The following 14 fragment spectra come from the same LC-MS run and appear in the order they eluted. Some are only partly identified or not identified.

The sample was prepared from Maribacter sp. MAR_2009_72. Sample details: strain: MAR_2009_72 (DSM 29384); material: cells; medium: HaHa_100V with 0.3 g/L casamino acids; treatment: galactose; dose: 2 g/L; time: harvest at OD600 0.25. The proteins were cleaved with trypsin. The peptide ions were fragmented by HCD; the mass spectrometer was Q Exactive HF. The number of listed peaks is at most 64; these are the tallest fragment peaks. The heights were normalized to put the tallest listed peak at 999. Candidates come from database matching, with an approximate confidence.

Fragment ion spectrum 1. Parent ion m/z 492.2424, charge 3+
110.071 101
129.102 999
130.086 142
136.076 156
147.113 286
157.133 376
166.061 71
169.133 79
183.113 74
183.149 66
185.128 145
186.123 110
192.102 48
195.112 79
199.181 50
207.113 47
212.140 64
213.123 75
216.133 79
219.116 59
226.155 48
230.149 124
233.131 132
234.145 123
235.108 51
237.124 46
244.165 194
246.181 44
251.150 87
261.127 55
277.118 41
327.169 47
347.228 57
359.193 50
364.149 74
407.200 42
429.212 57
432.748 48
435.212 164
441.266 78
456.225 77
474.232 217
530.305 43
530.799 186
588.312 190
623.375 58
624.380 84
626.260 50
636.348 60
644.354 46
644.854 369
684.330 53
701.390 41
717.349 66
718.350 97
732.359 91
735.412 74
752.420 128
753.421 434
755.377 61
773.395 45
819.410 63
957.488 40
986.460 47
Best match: M[Oxidation]LINSGSAGDHEVK selected as M+1 - 0.85 or none of these - 0.15
Molecular formula: C60H100N18O23S | Calculated monoisotopic mass: 1472.6929 Da | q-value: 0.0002
Peak assignments:
110.07 imm H
129.10 y1-H2O
130.09 y1-NH3
147.11 y1
233.13 a2
246.18 y2
261.13 b2
684.33 y6
986.46 y10

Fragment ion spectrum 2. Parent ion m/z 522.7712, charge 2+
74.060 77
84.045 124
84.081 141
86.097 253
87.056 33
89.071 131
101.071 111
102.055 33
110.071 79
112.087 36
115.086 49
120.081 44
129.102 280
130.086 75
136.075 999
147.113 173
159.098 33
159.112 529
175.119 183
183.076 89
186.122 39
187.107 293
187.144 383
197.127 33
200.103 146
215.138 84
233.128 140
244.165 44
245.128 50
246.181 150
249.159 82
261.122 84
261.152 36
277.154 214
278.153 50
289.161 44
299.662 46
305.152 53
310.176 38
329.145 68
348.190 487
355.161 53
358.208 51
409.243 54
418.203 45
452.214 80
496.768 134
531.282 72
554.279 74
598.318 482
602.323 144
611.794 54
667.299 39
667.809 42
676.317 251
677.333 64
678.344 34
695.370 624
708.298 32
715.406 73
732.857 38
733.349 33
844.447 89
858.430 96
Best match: SVYPPE[Methyl]NPK - 0.90
Molecular formula: C48H73N11O15 | Calculated monoisotopic mass: 1043.5288 Da | Precursor error: -0.9 ppm | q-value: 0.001
Peak assignments:
84.08 imm K-NH3
87.06 imm N
129.10 y1-H2O
130.09 y1-NH3
136.08 imm Y
147.11 y1
159.11 a2
187.11 b2
233.13 internal YP-CO
244.17 y2
261.12 internal YP
299.66 y5++
348.19 y6++
355.16 internal PE[Methyl]N
358.21 y3
452.21 internal PPE[Methyl]N
598.32 y5
678.34 y6-NH3
695.37 y6
858.43 y7

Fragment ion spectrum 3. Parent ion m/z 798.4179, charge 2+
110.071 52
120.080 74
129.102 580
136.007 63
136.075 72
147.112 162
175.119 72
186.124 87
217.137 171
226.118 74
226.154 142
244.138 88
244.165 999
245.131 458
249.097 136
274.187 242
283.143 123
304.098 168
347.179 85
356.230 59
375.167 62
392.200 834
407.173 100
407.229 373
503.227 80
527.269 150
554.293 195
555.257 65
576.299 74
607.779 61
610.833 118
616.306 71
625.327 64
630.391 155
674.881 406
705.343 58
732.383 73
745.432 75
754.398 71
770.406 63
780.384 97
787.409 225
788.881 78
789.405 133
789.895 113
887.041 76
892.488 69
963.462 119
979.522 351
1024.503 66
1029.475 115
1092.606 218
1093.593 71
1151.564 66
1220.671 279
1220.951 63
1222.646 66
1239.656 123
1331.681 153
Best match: MDKGALSFDKVEVR selected as M+1 - 0.99
Molecular formula: C69H115N19O22S | Calculated monoisotopic mass: 1593.8185 Da | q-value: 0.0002
Peak assignments:
120.08 imm F
175.12 y1
274.19 y2
347.18 a3
375.17 b3
503.23 b5
610.83 y11++
616.31 b6
630.39 y5
674.88 y12++
732.38 y13++
745.43 y6
789.41 precursor-NH3++
892.49 y7
979.52 y8
1092.61 y9
1220.67 y11

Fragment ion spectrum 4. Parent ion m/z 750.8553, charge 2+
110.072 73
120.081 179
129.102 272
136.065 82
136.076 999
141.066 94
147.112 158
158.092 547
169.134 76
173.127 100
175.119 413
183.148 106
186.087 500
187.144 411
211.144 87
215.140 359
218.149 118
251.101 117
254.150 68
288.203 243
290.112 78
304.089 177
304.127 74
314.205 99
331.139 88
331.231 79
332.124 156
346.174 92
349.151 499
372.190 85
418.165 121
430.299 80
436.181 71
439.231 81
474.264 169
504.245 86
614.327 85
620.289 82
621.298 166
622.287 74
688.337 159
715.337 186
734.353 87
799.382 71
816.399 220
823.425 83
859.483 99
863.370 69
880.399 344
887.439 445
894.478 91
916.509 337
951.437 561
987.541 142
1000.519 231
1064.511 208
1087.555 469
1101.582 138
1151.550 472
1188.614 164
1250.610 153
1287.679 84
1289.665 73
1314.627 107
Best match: NAYSLAQMM[Oxidation]GELR selected as M+1 - 0.95
Molecular formula: C62H102N18O21S2 | Calculated monoisotopic mass: 1498.6908 Da | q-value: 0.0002
Peak assignments:
136.08 imm Y
158.09 a2
175.12 y1
186.09 b2
251.10 internal YS
288.20 y2
331.14 b3-H2O
332.12 b3-NH3
349.15 b3
418.17 b4-H2O
436.18 b4
474.26 y4
621.30 y5
816.40 y7-CH4SO
863.37 y7-NH3
880.40 y7
887.44 y8-CH4SO
951.44 y8
1000.52 y9-CH4SO
1064.51 y9
1087.56 y10-CH4SO
1151.55 y10
1250.61 y11-CH4SO
1314.63 y11

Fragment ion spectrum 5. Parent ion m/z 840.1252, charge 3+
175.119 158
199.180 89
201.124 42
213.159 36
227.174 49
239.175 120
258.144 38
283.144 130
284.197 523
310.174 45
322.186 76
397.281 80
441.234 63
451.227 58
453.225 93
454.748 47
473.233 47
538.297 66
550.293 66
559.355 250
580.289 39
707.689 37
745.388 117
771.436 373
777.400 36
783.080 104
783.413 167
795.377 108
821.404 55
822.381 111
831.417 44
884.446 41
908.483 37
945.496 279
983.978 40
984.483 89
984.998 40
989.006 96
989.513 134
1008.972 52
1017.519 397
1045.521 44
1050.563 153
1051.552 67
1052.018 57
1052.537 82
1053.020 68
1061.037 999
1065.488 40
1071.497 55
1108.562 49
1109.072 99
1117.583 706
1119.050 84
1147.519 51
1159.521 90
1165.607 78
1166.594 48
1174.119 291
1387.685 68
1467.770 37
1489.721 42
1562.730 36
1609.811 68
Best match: AVILSGSPLSVRGDDAAHPDLSAIR selected as M+1 - 0.99
Molecular formula: C108H181N33O36 | Calculated monoisotopic mass: 2516.3347 Da | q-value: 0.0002
Peak assignments:
175.12 y1
199.18 internal IL-CO
201.12 internal LS
213.16 internal VI
227.17 internal IL
258.14 internal LSG
284.20 b3
397.28 b4
454.75 y8++
559.36 y5
745.39 y22+++
771.44 y7
783.08 y23+++
783.41 y23+++ isotope
831.42 y16-H2O++
908.48 y8
945.50 y18++
989.01 y19++
989.51 y19++ isotope
1017.52 y20++
1050.56 y10
1052.02 y21-H2O++
1052.54 y21-NH3++
1061.04 y21++
1108.56 y22-H2O++
1109.07 y22-NH3++
1117.58 y22++
1165.61 y11
1174.12 y23++
1467.77 b15

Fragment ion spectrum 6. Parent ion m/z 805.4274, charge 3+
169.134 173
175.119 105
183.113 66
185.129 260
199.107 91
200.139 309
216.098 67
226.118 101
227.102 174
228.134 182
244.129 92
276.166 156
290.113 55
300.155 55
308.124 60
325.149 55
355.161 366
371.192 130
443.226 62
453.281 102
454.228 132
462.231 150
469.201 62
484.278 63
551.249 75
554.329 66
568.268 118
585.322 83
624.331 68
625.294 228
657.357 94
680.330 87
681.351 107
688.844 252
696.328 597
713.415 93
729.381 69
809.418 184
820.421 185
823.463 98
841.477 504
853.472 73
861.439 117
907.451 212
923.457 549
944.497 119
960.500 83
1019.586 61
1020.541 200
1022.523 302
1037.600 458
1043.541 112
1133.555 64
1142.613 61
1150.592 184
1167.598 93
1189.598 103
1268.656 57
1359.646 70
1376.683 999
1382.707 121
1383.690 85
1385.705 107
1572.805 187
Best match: ALADLTKQPVPEQVNIAYGETR selected as M+1 - 0.99
Molecular formula: C106H173N29O35 | Calculated monoisotopic mass: 2412.2649 Da | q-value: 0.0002 | Source protein: NADP-dependent malic enzyme (V1I91_01485, A0ABU7IP42)
Peak assignments:
175.12 y1
185.13 b2
199.11 internal PE-CO
200.14 internal QV-CO
226.12 internal QP
227.10 internal PE
228.13 internal QV
276.17 y2
300.16 internal LAD
355.16 internal PEQ
371.19 b4
453.28 internal KQPV
454.23 internal VPEQ
462.23 y4
484.28 b5
585.32 b6
625.29 y5
680.33 y12-NH3++
688.84 y12++
696.33 y6
713.42 b7
729.38 y13-H2O++
809.42 y7
823.46 b8-H2O
841.48 b8
923.46 y8
1019.59 b10-H2O
1022.52 y9
1037.60 b10
1133.56 y10-NH3
1150.59 y10
1359.65 y12-NH3
1376.68 y12
1572.81 y14

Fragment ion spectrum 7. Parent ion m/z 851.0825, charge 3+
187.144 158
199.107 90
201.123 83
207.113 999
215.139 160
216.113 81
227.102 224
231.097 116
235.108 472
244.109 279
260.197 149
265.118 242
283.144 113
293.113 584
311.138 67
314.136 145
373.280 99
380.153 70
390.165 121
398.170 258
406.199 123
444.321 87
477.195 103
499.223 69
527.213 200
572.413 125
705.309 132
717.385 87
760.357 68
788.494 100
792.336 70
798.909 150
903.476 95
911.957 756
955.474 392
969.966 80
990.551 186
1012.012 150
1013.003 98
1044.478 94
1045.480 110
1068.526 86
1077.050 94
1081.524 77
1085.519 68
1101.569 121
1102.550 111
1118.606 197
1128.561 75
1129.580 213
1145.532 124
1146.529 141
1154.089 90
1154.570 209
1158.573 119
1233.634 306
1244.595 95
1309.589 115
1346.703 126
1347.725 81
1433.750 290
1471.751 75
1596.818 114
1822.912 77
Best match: SFYELSPEYSLDQSDTDKALLK selected as M+2 - 0.99
Molecular formula: C114H173N25O41 | Calculated monoisotopic mass: 2548.2221 Da | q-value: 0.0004
Peak assignments:
187.14 y3++
199.11 internal PE-CO
201.12 internal LS
207.11 a2
227.10 internal PE
235.11 b2
260.20 y2
265.12 internal YE-CO
283.14 internal FY-CO
293.11 internal YE
311.14 internal FY
314.14 internal SPE
373.28 y3
390.17 internal PEY
398.17 b3
406.20 internal YEL
444.32 y4
477.20 internal SPEY
499.22 a4
527.21 b4
572.41 y5
705.31 internal PEYSLD
717.39 y13++
788.49 y7
798.91 y14++
911.96 y16++
955.47 y17++
990.55 y9
1012.01 y18++
1101.57 y10-NH3
1118.61 y10
1145.53 b20++
1233.63 y11
1346.70 y12
1433.75 y13
1596.82 y14
1822.91 y16

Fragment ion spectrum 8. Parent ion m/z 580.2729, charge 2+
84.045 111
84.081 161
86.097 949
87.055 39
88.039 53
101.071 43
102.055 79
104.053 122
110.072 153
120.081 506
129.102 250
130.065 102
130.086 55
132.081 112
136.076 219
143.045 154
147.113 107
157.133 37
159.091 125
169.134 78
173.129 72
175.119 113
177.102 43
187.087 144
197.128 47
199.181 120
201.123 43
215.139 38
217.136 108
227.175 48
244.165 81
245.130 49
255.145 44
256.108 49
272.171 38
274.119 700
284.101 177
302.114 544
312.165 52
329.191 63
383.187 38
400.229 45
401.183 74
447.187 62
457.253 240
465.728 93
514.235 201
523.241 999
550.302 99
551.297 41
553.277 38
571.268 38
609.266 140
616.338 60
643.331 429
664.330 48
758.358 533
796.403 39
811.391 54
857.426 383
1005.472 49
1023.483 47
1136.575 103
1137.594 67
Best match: DWVDWGAGPR selected as M+1 - 0.99
Molecular formula: C53H71N15O15 | Calculated monoisotopic mass: 1157.5254 Da | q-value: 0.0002
Peak assignments:
88.04 a1
159.09 imm W
175.12 y1
255.15 y2-NH3
272.17 y2
274.12 a2
284.10 b2-H2O
302.11 b2
312.17 y3-NH3
329.19 y3
400.23 y4
401.18 b3
457.25 y5
643.33 y6
758.36 y7
857.43 y8

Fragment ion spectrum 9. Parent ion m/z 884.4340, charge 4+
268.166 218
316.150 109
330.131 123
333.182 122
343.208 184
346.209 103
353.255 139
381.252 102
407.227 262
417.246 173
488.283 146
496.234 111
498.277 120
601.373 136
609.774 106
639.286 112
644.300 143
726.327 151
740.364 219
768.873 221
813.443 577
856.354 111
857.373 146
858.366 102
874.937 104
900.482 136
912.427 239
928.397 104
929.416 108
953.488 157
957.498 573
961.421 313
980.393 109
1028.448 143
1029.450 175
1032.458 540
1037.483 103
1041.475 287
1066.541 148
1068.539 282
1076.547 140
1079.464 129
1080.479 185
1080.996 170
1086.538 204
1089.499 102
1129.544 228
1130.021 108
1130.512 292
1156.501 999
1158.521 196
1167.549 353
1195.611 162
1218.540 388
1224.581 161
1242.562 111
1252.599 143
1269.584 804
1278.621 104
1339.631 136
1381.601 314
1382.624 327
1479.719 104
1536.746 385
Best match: RVESGDTTDAWYPQLHSFSVGLEGSPDLAAAQK selected as M+2 - 0.99
Molecular formula: C155H234N42O53 | Calculated monoisotopic mass: 3531.6906 Da | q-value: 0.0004
Peak assignments:
316.15 internal VES
346.21 y3
407.23 y8++
417.25 y4
488.28 y5
601.37 y6
609.77 b11++
644.30 b6
813.44 y8
900.48 y9
957.50 y10
961.42 b9
1032.46 b10
1037.48 b18-NH3++
1068.54 y11-H2O
1076.55 y21++
1080.48 b19-H2O++
1081.00 b19-NH3++
1086.54 y11
1089.50 b19++
1129.54 b32+++
1130.02 b20-H2O++
1130.51 b20-NH3++
1167.55 b21++
1218.54 b11
1381.60 b12

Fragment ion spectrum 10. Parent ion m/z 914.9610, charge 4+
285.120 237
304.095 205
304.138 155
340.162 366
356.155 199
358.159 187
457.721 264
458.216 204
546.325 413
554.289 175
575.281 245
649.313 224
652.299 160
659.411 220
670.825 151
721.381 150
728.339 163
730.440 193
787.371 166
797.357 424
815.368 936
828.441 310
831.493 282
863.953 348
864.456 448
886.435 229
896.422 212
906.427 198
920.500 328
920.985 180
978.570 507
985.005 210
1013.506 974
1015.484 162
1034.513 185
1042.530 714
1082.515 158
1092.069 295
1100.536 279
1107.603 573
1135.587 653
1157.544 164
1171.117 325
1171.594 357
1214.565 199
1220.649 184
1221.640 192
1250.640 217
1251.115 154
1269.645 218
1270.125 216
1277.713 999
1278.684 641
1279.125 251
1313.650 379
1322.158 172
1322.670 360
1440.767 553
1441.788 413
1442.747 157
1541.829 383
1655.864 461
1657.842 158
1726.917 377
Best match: TTHPAGSYVVSGGTASVDELANTYGLEFTALSSKPK selected as M+1 - 0.99
Molecular formula: C161H251N41O56 | Calculated monoisotopic mass: 3654.8053 Da | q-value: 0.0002
Peak assignments:
340.16 b3
358.16 internal DEL
457.72 b9++
546.33 y5
575.28 internal PAGSYV
649.31 b14-H2O++
652.30 b7
659.41 y6
728.34 b16-H2O++
730.44 y7
787.37 a8
797.36 b8-H2O
815.37 b8
828.44 y15++
831.49 y8
863.95 y16++
864.46 y16++ isotope
896.42 b9-H2O
920.50 y17++
978.57 y9
985.01 y18++
1013.51 b10
1042.53 y19++
1082.52 b11-H2O
1092.07 y20++
1100.54 b11
1107.60 y10
1135.59 y21++
1157.54 b12
1171.12 y22++
1214.57 b13
1221.64 y23++
1269.65 y25-H2O++
1270.13 y25-NH3++
1277.71 y12
1313.65 y26-NH3++
1322.16 y26++
1322.67 y26++ isotope
1440.77 y13
1541.83 y14
1655.86 y15
1726.92 y16

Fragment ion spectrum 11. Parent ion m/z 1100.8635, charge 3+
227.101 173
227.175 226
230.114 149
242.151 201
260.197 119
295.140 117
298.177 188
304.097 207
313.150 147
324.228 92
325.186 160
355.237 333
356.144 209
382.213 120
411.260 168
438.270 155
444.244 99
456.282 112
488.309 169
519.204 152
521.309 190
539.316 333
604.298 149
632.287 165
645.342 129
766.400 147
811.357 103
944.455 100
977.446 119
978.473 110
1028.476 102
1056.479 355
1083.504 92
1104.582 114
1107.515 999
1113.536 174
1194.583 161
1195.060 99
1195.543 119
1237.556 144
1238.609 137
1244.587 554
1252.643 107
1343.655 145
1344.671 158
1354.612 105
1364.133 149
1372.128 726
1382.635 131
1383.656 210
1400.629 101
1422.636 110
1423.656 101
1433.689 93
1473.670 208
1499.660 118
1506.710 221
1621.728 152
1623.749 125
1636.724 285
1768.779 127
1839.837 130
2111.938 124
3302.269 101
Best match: ILQTTPEEYLGTNAFDYVHPEDYDEVLK selected as M+1 - 0.99
Molecular formula: C150H219N33O51 | Calculated monoisotopic mass: 3298.5558 Da | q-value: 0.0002
Peak assignments:
227.10 internal PE
227.18 b2
230.11 internal QT
242.15 internal LQ
260.20 y2
355.24 b3
356.14 internal PEE
438.27 b4-H2O
444.24 internal LQTT
456.28 b4
488.31 y4
519.20 internal PEEY
539.32 b5-H2O
632.29 internal PEEYL
766.40 y6
811.36 y13++
977.45 y16++
1056.48 y18++
1107.52 y9
1244.59 y10
1343.66 y11
1372.13 y23++
1422.64 y24++
1506.71 y12
1621.73 y13
1768.78 y14
1839.84 y15
2111.94 y18

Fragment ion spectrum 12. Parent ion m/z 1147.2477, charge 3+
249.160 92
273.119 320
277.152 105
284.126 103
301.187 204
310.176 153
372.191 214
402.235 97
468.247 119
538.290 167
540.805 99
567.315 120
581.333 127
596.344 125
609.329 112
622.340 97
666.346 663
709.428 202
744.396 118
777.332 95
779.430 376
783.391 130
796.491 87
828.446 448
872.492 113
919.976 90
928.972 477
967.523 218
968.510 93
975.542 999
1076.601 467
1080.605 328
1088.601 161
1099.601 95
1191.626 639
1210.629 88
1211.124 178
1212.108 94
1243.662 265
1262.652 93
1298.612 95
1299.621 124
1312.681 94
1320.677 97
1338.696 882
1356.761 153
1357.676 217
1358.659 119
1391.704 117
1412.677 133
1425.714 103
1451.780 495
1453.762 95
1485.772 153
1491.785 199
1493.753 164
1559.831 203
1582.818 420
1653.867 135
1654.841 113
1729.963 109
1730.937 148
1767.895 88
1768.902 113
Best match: SNAVKPADLALYLEDANAMLFDTPVIGAEVYK selected as M+1 - 0.95
Molecular formula: C156H244N36O49S | Calculated monoisotopic mass: 3437.7429 Da | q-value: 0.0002
Peak assignments:
249.16 internal LY-CO
273.12 b3
277.15 internal LY
284.13 internal PAD
310.18 y2
372.19 b4
468.25 internal PADLA
538.29 y4
540.81 b11++
567.32 internal PVIGAE
581.33 internal PADLAL
609.33 y5
622.34 b12++
666.35 y6
779.43 y7
783.39 b8
919.98 y17++
928.97 b18++
967.52 b10
975.54 y9
1076.60 y10
1080.61 b11
1191.63 y11
1243.66 b12
1320.68 y12-H2O
1338.70 y12
1356.76 b13
1451.78 y13
1485.77 b14
1582.82 y14
1653.87 y15
1654.84 b16-NH3
1767.90 y16
1768.90 b17-NH3

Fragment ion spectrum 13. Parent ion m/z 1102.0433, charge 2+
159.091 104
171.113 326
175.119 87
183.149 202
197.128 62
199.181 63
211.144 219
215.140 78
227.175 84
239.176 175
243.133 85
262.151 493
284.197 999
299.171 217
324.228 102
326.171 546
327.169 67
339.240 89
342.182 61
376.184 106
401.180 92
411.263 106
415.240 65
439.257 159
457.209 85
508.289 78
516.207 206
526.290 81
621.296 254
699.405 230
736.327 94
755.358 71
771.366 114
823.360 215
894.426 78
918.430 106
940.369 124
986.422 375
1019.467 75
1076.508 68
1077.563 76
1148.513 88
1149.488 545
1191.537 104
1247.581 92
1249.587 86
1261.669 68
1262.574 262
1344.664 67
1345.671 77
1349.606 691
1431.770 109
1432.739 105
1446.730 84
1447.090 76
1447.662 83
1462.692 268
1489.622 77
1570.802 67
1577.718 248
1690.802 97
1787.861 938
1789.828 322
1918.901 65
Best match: GLLMPLDISLYYSDLMDSR selected as M+1 - 0.99
Molecular formula: C98H156N22O31S2 | Calculated monoisotopic mass: 2201.0748 Da | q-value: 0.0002
Peak assignments:
171.11 b2
175.12 y1
183.15 internal PL-CO
199.18 internal LL-CO
211.14 internal PL
227.18 internal LL
262.15 y2
284.20 b3
326.17 internal PLD
415.24 b4
439.26 internal PLDI
457.21 internal MPLD
526.29 internal PLDIS
736.33 y6
823.36 y7
894.43 y15++
986.42 y8
1149.49 y9
1262.57 y10
1349.61 y11
1462.69 y12
1577.72 y13
1690.80 y14
1787.86 y15
1918.90 y16

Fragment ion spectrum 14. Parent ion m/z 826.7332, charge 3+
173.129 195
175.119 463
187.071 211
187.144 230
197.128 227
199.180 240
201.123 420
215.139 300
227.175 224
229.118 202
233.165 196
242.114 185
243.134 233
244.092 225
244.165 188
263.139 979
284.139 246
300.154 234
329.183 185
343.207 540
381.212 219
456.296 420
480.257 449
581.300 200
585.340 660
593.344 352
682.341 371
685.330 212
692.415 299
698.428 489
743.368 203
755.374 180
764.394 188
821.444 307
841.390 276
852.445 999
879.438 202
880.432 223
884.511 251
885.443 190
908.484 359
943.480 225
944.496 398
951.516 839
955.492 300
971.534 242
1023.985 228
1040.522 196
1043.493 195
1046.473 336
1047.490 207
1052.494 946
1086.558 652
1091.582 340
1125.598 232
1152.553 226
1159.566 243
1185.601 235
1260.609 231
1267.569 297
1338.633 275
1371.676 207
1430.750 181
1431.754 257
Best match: FGGGFDFILDQDN[Deamidated]VVGLTAEFSK selected as M+1 - 0.60 or FGGGFDFILDQ[Deamidated]DNVVGLTAEFSK selected as M+1 - 0.25 or FGGGFDFILDQDNVVGLTAEFSK selected as M+2 - 0.05
Deamidation and a 13C precursor both add about 1 Da.
Peak assignments for the first candidate:
381.21 y3
581.30 y5
682.34 y6
841.39 b8
852.45 y8
951.52 y9
Another precursor seems to contribute: WVDTVMELMDAVDSWIELPAR, 3+, precursor 826.07. Ions: y1 175.12, y3 343.21, y4 456.30, y5 585.34, y8 971.53, y9 1086.56